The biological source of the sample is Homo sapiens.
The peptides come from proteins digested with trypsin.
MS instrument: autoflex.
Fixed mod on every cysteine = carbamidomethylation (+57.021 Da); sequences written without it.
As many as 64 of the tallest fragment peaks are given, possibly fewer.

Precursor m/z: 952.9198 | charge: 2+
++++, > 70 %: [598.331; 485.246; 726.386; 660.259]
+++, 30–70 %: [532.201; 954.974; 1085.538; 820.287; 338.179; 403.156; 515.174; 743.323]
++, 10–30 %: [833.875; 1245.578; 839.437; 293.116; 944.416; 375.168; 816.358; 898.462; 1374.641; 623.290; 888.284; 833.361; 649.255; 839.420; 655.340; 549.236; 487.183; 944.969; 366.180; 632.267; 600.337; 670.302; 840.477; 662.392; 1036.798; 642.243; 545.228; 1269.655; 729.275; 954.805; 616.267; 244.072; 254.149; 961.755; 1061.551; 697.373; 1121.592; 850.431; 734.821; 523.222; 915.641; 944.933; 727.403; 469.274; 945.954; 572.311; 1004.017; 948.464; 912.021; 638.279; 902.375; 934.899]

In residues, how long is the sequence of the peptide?
Number of residues: 14.

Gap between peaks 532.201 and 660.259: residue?
The gap comes to 128.058. The residue that fits is glutamine (Q), residue mass 128.059.

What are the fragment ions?
598.331 [y4], 485.246 [y3], 726.386 [y5], 660.259 [b5], 532.201 [b4], 1085.538 [y8], 820.287 [b6], 338.179 [y2], 403.156 [b3], 515.174 [b4-NH3], 743.323 [y11-NH3^2], 1245.578 [y9], 944.416 [p-NH3^2], 375.168 [a3], 623.290 [y9^2], 833.361 [y12^2], 632.267 [a5], 642.243 [b5-H2O]

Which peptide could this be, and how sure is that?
{"[-17.0265]-QQYEQCMDLQLFYR": "99%"}

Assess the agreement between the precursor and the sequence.
theoretical_mz=952.9189; error=+0.9 ppm.